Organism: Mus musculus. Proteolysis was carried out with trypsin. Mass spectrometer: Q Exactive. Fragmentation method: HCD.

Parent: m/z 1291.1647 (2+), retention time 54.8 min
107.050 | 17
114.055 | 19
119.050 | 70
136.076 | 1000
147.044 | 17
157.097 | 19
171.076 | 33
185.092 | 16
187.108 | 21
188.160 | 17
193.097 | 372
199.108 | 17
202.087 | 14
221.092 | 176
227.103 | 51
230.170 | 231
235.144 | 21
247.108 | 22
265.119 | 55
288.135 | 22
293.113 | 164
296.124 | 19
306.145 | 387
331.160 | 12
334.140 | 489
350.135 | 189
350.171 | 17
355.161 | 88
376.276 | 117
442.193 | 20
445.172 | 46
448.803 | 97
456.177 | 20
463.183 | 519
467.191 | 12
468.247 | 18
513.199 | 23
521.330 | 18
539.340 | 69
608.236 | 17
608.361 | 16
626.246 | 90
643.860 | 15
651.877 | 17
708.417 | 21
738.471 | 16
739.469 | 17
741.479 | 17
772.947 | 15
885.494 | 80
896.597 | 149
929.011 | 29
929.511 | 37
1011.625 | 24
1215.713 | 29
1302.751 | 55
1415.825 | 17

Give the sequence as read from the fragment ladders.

The uncharged mass of the precursor at m/z 1291.1647 (2+) is 2580.315 Da.

From the C-terminus, the y series, with water plus one proton (19.018) as its origin:
y1 376.276: +357.258 = K(+229.16)
y2 539.340: +163.064 = Y
y3 896.597: +357.257 = K(+229.16)
y4 1011.625: +115.028 = D
y6 1215.713: +204.088 = a gap consistent with F + G
y7 1302.751: +87.038 = S
y8 1415.825: +113.074 = L/I
Beyond the last y ion, up to the whole peptide (MH+): 1165.50 = a gap that this step does not resolve

For the b series, read from the N-terminus and start from a proton (1.007):
b1 114.055: +113.048 = A with the terminal +42.01
b2 171.076: +57.021 = G
b3 334.140: +163.064 = Y
b4 463.183: +129.043 = E
b5 626.246: +163.063 = Y

Between the cleavages of b 626.246 and y 1415.825, by the precursor mass: 540.26 = a gap that this step does not resolve

So far the sequence reads [Acetyl]-AGYEY(540.26 Da)LS(204.088 Da)DK[TMT6plex]YK[TMT6plex], with masses in place of the unread parts. I and L are not distinguished.

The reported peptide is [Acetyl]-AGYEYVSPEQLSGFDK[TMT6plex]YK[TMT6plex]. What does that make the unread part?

The gap of 540.26 is VSPEQ, calculated 540.254.
The gap of 204.088 is GF, calculated 204.090.
Its calculated mass is 2580.315 Da, and the precursor gives 2580.315.

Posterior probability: 99%
Ion assignments:
* 376.276 = y1
* 539.340 = y2
* 896.597 = y3
* 1011.625 = y4
* 1215.713 = y6
* 1302.751 = y7
* 1415.825 = y8
* 885.494 = y11 2+
* 929.011 = y12 2+
* 114.055 = b1
* 171.076 = b2
* 334.140 = b3
* 463.183 = b4
* 626.246 = b5
* 521.330 = y2-H2O
* 445.172 = b4-H2O
* 608.236 = b5-H2O
* 306.145 = a3
* 157.097 = internal SP-CO
* 185.092 = internal SP
* 187.108 = internal VS
* 193.097 = internal GY-CO
* 199.108 = internal PE-CO
* 221.092 = internal GY
* 227.103 = internal PE
* 265.119 = internal YE-CO
* 293.113 = internal YE
* 350.135 = internal GYE
* 350.171 = internal YVS
* 355.161 = internal PEQ
* 442.193 = internal SPEQ
* 456.177 = internal YEY
* 468.247 = internal PEQL
* 513.199 = internal GYEY
* 136.076 = Y immonium
* 230.170 = whole tag
* 929.511 = y12 2+ 13C